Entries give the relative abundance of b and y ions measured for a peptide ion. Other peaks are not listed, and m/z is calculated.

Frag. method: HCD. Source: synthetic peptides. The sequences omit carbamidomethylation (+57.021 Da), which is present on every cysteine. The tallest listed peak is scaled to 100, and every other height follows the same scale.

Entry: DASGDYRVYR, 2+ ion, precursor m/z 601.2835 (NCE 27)
(175.1190;16)[y1] (187.0713;8)[b2] (338.1823;4)[y2] (378.7112;83)[y5²⁺] (437.2507;5)[y3]
(446.1518;2)[b5] (464.7354;2)[y7²⁺] (508.2514;6)[y8²⁺] (543.7700;100)[y9²⁺] (864.3846;2)[b8]
(1027.4480;11)[b9]

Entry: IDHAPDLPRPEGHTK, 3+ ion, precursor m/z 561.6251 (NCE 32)
(147.1128;16)[y1] (229.1183;6)[b2] (248.1605;26)[y2] (366.1772;47)[b3] (437.2143;33)[b4]
(442.2408;5)[y4] (461.2487;4)[y8²⁺] (517.7907;60)[y9²⁺] (534.2671;1)[b5] (621.3173;1)[b11²⁺]
(623.8306;100)[y11²⁺] (649.2940;11)[b6] (649.8280;6)[b12²⁺] (659.3491;64)[y12²⁺] (668.3362;6)[y6]
(718.3575;10)[b13²⁺] (727.8786;15)[y13²⁺] (768.8813;2)[b14²⁺] (785.3920;8)[y14²⁺] (921.4901;8)[y8]
(1034.5741;2)[y9] (1246.6538;10)[y11]

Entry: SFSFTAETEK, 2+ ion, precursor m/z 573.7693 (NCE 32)
(147.1128;12)[y1] (235.1077;72)[b2] (276.1554;8)[y2] (322.1397;15)[b3] (339.6689;1)[y6²⁺]
(377.2031;28)[y3] (413.2031;1)[y7²⁺] (456.7191;1)[y8²⁺] (469.2082;1)[b4] (506.2457;14)[y4]
(570.2559;1)[b5] (577.2828;25)[y5] (641.2930;1)[b6] (678.3304;48)[y6] (825.3989;29)[y7]
(912.4309;100)[y8] (1059.4993;1)[y9]

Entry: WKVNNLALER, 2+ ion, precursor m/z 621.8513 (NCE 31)
(175.1190;7)[y1] (304.1616;3)[y2] (315.1815;14)[b2] (414.2500;12)[b3] (417.2456;4)[y3]
(488.2827;10)[y4] (528.2929;1)[b4] (528.8116;31)[y9²⁺] (534.7955;1)[b9²⁺] (601.3668;6)[y5]
(642.3358;1)[b5] (715.4097;9)[y6] (755.4199;1)[b6] (826.4570;1)[b7] (829.4526;46)[y7]
(928.5211;100)[y8] (1056.6160;6)[y9] (1068.5836;5)[b9]

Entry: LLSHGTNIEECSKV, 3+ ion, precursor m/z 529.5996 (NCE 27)
(118.0863;7)[y1] (227.1754;9)[b2] (246.1812;10)[y2] (247.1256;3)[y4²⁺] (254.6475;1)[b5²⁺]
(311.6469;3)[y5²⁺] (333.2133;13)[y3] (362.1928;13)[b7²⁺] (376.1682;9)[y6²⁺] (418.7349;7)[b8²⁺]
(432.7102;6)[y7²⁺] (451.2664;3)[b4] (483.2562;7)[b9²⁺] (493.2439;28)[y4] (508.2878;2)[b5]
(547.7775;2)[b10²⁺] (609.3355;6)[b6] (622.2865;73)[y5] (637.2957;5)[y11²⁺] (680.8117;24)[y12²⁺]
(723.3784;100)[b7] (737.3538;18)[y13²⁺] (751.3291;82)[y6] (836.4625;34)[b8] (864.4131;6)[y7]
(965.5051;7)[b9] (978.4561;1)[y8] (1079.5038;1)[y9] (1094.5476;2)[b10] (1136.5253;4)[y10]
(1254.5784;1)[b11] (1341.6104;1)[b12]

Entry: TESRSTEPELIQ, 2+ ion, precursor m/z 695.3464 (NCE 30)
(147.0764;100)[y1] (231.0975;6)[b2] (260.1605;44)[y2] (318.1296;1)[b3] (373.2445;3)[y3]
(396.1801;1)[b7²⁺] (444.7065;6)[b8²⁺] (474.2307;2)[b4] (509.2278;31)[b9²⁺] (561.2627;4)[b5]
(565.7698;42)[b10²⁺] (599.3399;14)[y5] (622.3119;7)[b11²⁺] (662.3104;4)[b6] (791.3530;54)[b7]
(888.4058;2)[b8] (1017.4484;72)[b9] (1130.5323;89)[b10] (1159.5953;2)[y10] (1243.6165;49)[b11]

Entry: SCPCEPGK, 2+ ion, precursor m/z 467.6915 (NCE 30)
(147.1128;4)[y1] (204.1343;3)[y2] (248.0699;28)[b2] (301.1870;39)[y3] (344.1602;21)[y6²⁺]
(424.1755;3)[y7²⁺] (430.2296;6)[y4] (590.2603;7)[y5] (687.3130;100)[y6]

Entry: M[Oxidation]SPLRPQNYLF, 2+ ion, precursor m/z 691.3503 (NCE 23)
(166.0863;5)[y1] (235.0747;10)[b2] (279.1703;13)[y2] (413.7156;1)[b7²⁺] (442.2336;2)[y3]
(445.2115;1)[b4] (470.7371;15)[b8²⁺] (552.2687;100)[b9²⁺] (556.2766;1)[y4] (574.3166;6)[y9²⁺]
(601.3126;12)[b5] (608.8108;59)[b10²⁺] (617.8326;1)[y10²⁺] (781.3879;6)[y6] (826.4240;4)[b7]
(937.4890;2)[y7] (940.4669;9)[b8] (1050.5731;1)[y8] (1103.5303;23)[b9] (1147.6259;10)[y9]
(1216.6143;4)[b10] (1234.6578;1)[y10]

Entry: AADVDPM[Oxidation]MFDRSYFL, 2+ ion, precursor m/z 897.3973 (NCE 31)
(132.1019;4)[y1] (143.0815;22)[b2] (258.1085;100)[b3] (279.1703;26)[y2] (357.1768;15)[b4]
(472.2038;22)[b5] (661.7990;53)[y10²⁺] (685.3668;14)[y5] (800.3937;13)[y6] (947.4622;21)[y7]
(1078.5027;22)[y8] (1225.5381;6)[y9] (1265.5289;3)[b11] (1322.5908;58)[y10] (1437.6177;17)[y11]
(1515.6243;4)[b13]

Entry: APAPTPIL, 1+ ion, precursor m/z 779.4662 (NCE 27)
(169.0972;10)[b2] (240.1343;12)[b3] (245.1860;2)[y2] (337.1870;8)[b4] (342.2387;96)[y3]
(438.2347;62)[b5] (443.2864;7)[y4] (535.2875;2)[b6] (540.3392;100)[y5] (611.3763;17)[y6]
(648.3715;33)[b7] (708.4291;13)[y7]